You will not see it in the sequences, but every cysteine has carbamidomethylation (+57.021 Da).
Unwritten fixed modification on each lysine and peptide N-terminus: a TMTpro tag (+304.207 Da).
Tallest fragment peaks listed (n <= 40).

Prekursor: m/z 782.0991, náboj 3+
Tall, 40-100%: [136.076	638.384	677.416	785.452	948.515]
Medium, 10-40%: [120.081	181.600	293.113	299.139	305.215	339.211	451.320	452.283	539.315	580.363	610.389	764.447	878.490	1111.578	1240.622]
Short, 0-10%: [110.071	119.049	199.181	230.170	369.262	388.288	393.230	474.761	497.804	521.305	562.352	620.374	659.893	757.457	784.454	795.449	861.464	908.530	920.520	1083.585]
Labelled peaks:
- 451.320: y1
- 580.363: y2
- 677.416: y3
- 339.211: y3(2+)
- 764.447: y4
- 878.490: y5
- 452.283: b1
- 539.315: b2
- 638.384: b3
- 785.452: b4
- 948.515: b5
- 1111.578: b6
- 1240.622: b7
- 562.352: y2-H2O
- 861.464: y5-NH3
- 521.305: b2-H2O
- 620.374: b3-H2O
- 610.389: a3
- 757.457: a4
- 920.520: a5
- 1083.585: a6
- 293.113: YE internal
- 120.081: immonium F
- 136.076: immonium Y
- 305.215: whole tag
Best hit: FSVFYYEILNSPEK, probability 0.99
Formula: C100[13C]14H168N18[15N]4O30
Theoretical neutral mass: 2343.2648 Da
Mass error: +4.6 ppm
Precursor neutral mass: 2343.275 Da
Cleavage: one end was not made by the enzyme

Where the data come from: Organism of origin: Mus musculus. Proteolytic enzyme: trypsin. Instrument = Orbitrap Eclipse; fragmentation = HCD.